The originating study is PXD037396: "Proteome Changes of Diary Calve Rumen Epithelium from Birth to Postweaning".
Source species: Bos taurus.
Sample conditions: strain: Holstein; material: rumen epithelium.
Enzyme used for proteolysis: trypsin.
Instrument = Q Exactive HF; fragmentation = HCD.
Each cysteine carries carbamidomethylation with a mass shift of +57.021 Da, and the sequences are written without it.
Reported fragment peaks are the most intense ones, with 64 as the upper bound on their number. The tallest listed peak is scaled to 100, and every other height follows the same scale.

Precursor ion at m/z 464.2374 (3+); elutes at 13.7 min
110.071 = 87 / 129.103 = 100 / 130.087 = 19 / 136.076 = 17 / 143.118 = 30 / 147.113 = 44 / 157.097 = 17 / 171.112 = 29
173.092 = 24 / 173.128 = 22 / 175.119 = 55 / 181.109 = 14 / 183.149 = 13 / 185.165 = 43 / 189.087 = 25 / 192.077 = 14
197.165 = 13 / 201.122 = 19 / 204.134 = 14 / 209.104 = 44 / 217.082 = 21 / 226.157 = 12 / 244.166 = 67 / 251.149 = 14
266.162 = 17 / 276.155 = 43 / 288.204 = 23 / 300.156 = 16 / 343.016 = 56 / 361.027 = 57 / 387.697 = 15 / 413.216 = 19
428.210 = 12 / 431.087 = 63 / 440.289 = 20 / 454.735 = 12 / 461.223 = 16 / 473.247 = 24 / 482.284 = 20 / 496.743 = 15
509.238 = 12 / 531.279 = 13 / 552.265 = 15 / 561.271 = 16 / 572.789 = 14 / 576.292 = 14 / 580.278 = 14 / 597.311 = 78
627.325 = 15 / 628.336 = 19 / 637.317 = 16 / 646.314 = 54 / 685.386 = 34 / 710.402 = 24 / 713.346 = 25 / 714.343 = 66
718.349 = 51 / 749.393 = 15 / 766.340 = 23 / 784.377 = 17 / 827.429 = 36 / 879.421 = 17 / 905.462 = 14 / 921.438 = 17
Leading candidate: VGLEAHEEIHKE (secure, 99%)
Elemental formula: C60H95N17O21
Calculated monoisotopic mass: 1389.6888 Da
Precursor mass error: +1.1 ppm
Explained intensity: 28%
Cleavages seen: 8 of 11
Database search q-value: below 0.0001
Protein: Protein S100-A8 (S100A8, P28782)
Position in protein: 78-89
Species: Bos taurus
Ions assigned: 129.103 (a2), 110.071 (immonium H), 646.314 (y11++), 718.349 (b7-H2O), 276.155 (y2), 413.216 (y3), 921.438 (y7), 784.377 (y6), 157.097 (b2), 637.317 (y11-H2O++), 561.271 (y9++), 300.156 (int(GLE)), 461.223 (y7++), 496.743 (y8++), 552.265 (y9-H2O++)